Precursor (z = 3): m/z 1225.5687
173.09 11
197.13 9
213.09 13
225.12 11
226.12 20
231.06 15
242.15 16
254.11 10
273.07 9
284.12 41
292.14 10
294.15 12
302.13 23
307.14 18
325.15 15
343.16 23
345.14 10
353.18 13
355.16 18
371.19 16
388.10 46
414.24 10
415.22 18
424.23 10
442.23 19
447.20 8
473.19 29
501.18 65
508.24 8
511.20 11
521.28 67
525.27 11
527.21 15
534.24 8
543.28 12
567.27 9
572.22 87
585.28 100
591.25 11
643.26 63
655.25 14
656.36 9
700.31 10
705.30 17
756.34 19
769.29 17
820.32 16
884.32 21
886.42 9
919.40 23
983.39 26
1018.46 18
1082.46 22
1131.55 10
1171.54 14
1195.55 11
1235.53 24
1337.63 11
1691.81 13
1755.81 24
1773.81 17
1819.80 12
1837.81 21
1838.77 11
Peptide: ATELQLEATQDLTPSSAVPQEGDM(ox)FLSVDPGHM(ox)K
Confidence: very likely
Alternative assignments: n/a
PTMs: oxidation on M24 and oxidation on M33; Elemental formula: C156H248N40O58S2; Calculated monoisotopic mass: 3673.7128 Da; Mass error: -7.7 ppm; Matched intensity: 36%; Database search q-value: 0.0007; Protein: Microtubule-associated protein (MAP2, A0ABI7YUH5); Location: 1241-1274; Species: Felis catus; Neutral mass: 3673.684 Da
Peak annotations: 294.15 y2; 585.28 y5; 700.31 y6; 1819.80 y16; 173.09 b2; 302.13 b3; 415.22 b4; 543.28 b5; 656.36 b6; 521.28 y5-CH4SO; 284.12 b3-H2O; 525.27 b5-H2O; 1755.81 b33-H2O++; 292.14 internal PGH; 343.16 internal PSSA; 345.14 internal TQD; 353.18 internal ELQ-H2O; 355.16 internal PQE; 371.19 internal ELQ; 442.23 internal QLEA; 527.21 internal PQEGD

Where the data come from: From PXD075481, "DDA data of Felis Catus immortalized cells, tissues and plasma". Sample source (organism): Felis catus. Sample conditions: material: brain tissue; health: healthy. Digestion was done with trypsin. Instrument and fragmentation method: Q Exactive HF, HCD.